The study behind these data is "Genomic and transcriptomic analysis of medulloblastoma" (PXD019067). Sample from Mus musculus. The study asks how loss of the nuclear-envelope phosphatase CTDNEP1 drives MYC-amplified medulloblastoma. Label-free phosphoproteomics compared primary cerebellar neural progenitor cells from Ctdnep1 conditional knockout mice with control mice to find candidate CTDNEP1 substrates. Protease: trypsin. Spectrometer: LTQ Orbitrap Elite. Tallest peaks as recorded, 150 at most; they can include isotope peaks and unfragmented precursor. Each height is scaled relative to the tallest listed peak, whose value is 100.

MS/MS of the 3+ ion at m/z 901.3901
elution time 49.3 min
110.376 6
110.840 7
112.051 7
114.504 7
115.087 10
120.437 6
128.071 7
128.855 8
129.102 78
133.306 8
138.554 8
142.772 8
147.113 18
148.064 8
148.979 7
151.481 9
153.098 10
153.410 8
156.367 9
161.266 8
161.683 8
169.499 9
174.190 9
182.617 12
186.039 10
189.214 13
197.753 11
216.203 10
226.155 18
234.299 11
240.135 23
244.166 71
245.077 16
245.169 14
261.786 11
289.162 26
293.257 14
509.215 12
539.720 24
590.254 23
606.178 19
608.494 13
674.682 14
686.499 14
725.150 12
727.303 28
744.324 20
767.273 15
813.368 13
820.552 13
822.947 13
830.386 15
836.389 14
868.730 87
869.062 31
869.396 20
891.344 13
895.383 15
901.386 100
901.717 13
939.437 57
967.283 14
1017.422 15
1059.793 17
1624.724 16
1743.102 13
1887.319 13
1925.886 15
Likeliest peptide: DGAERES[+79.9663]PRPPAAAEAPAGSDGEDGGR
Confidence in the match: 0.60
Neutral mass: 2701.148 Da
Matched peaks: 240.135 -> internal PAA; 289.162 -> y3; 509.215 -> y11++; 539.720 -> b9++; 590.254 -> y6; 727.303 -> b7-H3PO4; 868.730 -> precursor-H3PO4+++; 869.062 -> precursor-H3PO4+++ M+1; 869.396 -> precursor-H3PO4+++ M+2; 895.383 -> precursor-H2O+++; 901.386 -> precursor+++; 901.717 -> precursor+++ M+1; 939.437 -> y20++; 1017.422 -> y11; 1624.724 -> y18